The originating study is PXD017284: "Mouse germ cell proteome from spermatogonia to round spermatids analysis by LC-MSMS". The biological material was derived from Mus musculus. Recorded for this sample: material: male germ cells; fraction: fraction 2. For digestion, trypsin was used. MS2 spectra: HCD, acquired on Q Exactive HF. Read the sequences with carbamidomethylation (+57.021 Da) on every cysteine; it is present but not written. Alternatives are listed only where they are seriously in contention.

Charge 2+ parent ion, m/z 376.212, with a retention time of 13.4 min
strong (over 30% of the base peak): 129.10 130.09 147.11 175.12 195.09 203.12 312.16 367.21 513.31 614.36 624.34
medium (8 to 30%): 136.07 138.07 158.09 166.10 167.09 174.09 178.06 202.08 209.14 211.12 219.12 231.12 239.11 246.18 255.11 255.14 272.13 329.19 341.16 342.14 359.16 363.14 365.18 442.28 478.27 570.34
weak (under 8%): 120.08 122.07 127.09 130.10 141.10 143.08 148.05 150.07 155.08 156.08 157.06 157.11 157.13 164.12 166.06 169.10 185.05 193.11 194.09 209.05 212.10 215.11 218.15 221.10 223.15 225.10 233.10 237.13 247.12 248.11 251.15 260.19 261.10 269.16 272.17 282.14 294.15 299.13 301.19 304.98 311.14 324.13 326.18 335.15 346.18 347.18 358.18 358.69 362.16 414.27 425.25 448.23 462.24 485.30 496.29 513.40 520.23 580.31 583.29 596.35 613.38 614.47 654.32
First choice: HTALGPR
Probability: 99%
Modifications: none | Elemental formula: C32H54N12O9 | Calculated monoisotopic mass: 750.4137 Da | Share of listed intensity explained: 36% | Bonds covered: 6 of 6 | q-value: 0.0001 | Order not shown by the fragments: none
Assignments:
157.11 → y1-H2O
158.09 → y1-NH3
175.12 → y1
211.12 → a2
221.10 → b2-H2O
239.11 → b2
255.14 → y2-NH3
272.17 → y2
312.16 → y3-NH3
329.19 → y3
367.21 → prec-H2O++
425.25 → y4-NH3
442.28 → y4
462.24 → b5-H2O
513.31 → y5
596.35 → y6-H2O
614.36 → y6